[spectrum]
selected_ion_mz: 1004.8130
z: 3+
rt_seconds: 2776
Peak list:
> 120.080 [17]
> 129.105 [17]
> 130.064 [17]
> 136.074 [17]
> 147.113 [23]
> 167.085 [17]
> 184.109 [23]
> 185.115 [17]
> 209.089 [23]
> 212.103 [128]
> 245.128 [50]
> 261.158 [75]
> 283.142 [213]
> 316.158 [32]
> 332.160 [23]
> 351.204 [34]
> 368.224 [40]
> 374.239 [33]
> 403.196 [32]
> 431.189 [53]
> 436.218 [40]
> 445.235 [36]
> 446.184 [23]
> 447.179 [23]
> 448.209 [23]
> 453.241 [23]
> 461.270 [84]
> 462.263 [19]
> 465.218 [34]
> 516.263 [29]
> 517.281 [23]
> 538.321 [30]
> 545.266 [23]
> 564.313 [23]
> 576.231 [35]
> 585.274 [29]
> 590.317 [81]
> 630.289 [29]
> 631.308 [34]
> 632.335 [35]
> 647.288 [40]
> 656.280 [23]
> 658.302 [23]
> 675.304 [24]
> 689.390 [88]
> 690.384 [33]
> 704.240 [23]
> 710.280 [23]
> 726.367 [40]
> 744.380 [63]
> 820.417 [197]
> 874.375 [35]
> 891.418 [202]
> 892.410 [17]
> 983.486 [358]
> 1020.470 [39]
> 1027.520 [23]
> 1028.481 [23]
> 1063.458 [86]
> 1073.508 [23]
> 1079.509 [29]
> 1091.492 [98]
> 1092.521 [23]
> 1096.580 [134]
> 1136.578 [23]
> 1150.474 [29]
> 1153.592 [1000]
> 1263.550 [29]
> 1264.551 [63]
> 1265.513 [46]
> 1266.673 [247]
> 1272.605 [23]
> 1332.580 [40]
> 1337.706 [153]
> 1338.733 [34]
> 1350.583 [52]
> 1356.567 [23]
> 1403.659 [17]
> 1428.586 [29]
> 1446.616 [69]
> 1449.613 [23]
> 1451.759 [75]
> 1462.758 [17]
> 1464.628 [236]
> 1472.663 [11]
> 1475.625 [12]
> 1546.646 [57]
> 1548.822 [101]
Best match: LSPFADLM[Oxidation]EAGDSNPNALGLYMVESLNK
Confidence: high
Modifications: oxidation on M8
Formula: C131H206N32O45S2
Monoisotopic mass: 3011.4256 Da
Explained intensity: 74%
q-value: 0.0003
Protein match: 12-oxophytodienoate reductase 2-like (E6C27_scaffold485G00730, A0A5A7VPK0)
Organism: Cucumis melo
Residues whose order the peaks leave open: L1-D6, G11-D12
Labelled peaks: F immonium at 120.080; Y immonium at 136.074; y1 at 147.113; internal NP-CO at 184.109; internal NP at 212.103; internal PF at 245.128; y2 at 261.158; internal PNA at 283.142; internal SPF at 332.160; y3 at 374.239; internal SPFA at 403.196; internal PFAD at 431.189; y4 at 461.270; internal GLYM at 465.218; y5 at 590.317; b6 at 631.308; y6 at 689.390; b7 at 744.380; y7 at 820.417; b8 at 891.418; y8 at 983.486; b9 at 1020.470; b10-H2O at 1073.508; b10 at 1091.492; y9 at 1096.580; y10-NH3 at 1136.578; y10 at 1153.592; b12 at 1263.550; y11 at 1266.673; b13-H2O at 1332.580; y12 at 1337.706; b13 at 1350.583; b14-H2O at 1446.616; y13 at 1451.759; b14 at 1464.628; y14 at 1548.822

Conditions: The sample is from Cucumis melo var. momordica. The sample: material: phloem sap extracellular vesicles. The digestion used trypsin. Data acquired on TripleTOF 5600.